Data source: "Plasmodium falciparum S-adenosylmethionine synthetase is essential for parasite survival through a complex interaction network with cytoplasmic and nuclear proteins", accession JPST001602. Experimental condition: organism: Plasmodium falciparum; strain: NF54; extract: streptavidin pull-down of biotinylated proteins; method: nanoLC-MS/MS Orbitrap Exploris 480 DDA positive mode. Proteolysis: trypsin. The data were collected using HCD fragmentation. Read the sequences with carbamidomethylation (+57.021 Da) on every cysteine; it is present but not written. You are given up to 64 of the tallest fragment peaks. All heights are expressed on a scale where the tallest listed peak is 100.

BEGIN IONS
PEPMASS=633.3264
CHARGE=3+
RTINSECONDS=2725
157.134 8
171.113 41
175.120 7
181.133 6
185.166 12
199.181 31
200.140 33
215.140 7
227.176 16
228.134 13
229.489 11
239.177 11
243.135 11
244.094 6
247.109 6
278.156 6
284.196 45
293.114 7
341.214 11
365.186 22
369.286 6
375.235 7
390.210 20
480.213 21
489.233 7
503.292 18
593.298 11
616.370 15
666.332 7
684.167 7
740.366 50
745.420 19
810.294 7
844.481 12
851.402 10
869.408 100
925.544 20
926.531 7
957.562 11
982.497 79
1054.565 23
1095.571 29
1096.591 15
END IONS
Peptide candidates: {"EYEYNELLVELLTNR": "90%"}
Modified residues: none | Elemental formula: C85H132N20O29 | Error: +5.5 ppm | Bonds covered: 8 of 14 | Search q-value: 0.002 | Observed mass: 1896.957 Da | Order taken from the database: E1-Y2, E3-L7, T13-N14
Fragment annotation: y1 (175.120); b2 (293.114); y3 (390.210); y4 (503.292); y5 (616.370); y6 (745.420); b6-H2O (810.294); y7 (844.481); y8 (957.562)
Likely interfering peptide: GILLEFLDSMK, charge 2, m/z 633.35; its peaks: b2 (171.113); b3 (284.196); y3 (365.186); y4 (480.213); y5 (593.298); y6 (740.366); y7 (869.408); y9 (1095.571)